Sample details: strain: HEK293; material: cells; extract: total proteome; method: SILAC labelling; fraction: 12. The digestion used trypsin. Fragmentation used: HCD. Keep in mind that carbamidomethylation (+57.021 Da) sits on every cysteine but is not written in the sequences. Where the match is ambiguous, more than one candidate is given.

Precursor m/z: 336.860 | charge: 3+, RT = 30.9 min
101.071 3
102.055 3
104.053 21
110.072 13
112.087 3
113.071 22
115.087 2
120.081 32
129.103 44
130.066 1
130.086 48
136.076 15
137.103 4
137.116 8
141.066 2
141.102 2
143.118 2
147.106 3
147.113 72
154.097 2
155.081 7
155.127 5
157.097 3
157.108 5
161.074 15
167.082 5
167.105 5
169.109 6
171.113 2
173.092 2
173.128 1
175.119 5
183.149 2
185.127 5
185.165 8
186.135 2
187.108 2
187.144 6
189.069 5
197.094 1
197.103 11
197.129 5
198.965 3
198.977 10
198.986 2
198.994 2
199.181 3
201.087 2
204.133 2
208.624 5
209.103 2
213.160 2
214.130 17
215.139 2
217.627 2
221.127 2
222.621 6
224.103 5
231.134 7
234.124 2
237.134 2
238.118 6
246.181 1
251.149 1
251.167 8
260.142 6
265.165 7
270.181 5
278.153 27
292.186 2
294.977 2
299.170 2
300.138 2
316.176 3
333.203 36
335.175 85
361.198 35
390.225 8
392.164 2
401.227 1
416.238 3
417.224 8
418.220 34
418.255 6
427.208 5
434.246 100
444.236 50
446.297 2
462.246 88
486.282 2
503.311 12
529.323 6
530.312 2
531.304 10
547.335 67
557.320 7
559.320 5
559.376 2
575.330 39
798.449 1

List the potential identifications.
- RGFTLVGMK: high

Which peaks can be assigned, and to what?
434.246 is y4, 462.246 is b4, 335.175 is y3, 147.113 is y1, 547.335 is a5, 444.236 is b4-H2O, 130.086 is y1-NH3, 129.103 is y1-H2O, 575.330 is b5, 333.203 is a3, 361.198 is b3, 418.220 is y8-NH3²⁺, 120.081 is imm. F, 278.153 is y2, 104.053 is imm. M, 214.130 is b2, 161.074 is internal GM-CO, 197.103 is b2-NH3, 185.165 is internal LV-CO, 557.320 is b5-H2O, 187.144 is internal TL-CO, 222.621 is b4-H2O²⁺, 260.142 is y2-H2O, 197.129 is internal TL-H2O, 189.069 is internal GM, 270.181 is internal LVG, 112.087 is imm. R-NH3, 316.176 is y6-NH3²⁺, 157.097 is internal VG, 215.139 is internal TL, 213.160 is internal LV, 186.135 is a2, 217.627 is y4²⁺